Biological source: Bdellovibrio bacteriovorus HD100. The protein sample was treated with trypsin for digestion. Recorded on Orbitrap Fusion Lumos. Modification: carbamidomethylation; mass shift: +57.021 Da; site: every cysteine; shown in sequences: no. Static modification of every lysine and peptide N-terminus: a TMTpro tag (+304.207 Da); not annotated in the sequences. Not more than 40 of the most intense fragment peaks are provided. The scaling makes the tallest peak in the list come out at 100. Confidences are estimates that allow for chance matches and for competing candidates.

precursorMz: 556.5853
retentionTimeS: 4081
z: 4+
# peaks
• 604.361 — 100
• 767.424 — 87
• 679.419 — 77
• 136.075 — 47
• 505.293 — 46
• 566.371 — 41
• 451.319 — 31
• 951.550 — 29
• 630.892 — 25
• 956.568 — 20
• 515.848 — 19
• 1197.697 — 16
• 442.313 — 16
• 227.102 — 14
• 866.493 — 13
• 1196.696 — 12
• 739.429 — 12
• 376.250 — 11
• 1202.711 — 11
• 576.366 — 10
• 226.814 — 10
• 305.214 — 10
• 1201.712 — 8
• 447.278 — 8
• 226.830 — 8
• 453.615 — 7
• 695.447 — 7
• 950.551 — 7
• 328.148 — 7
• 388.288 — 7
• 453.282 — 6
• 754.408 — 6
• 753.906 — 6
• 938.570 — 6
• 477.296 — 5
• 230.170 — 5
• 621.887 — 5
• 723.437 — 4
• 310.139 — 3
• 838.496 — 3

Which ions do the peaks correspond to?
451.319 -> y_1, 442.313 -> y_2 2+, 515.848 -> y_3 2+, 566.371 -> y_4 2+, 630.892 -> y_5 2+, 679.419 -> y_6 2+, 453.282 -> y_6 3+, 376.250 -> b_1, 505.293 -> b_2, 604.361 -> b_3, 767.424 -> b_4, 866.493 -> b_5, 621.887 -> y_5-H2O 2+, 477.296 -> a_2, 576.366 -> a_3, 739.429 -> a_4, 838.496 -> a_5, 227.102 -> internal-PE, 310.139 -> internal-PET-H2O, 328.148 -> internal-PET, 136.075 -> imm(Y), 305.214 -> tag ion, 453.615 -> y_6 3+ isotope

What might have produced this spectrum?
AEVYVPETFKK - confident

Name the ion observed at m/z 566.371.
m/z 566.371 is identified as y_4 2+, representing the last 4 residues (TFKK), charge 2+.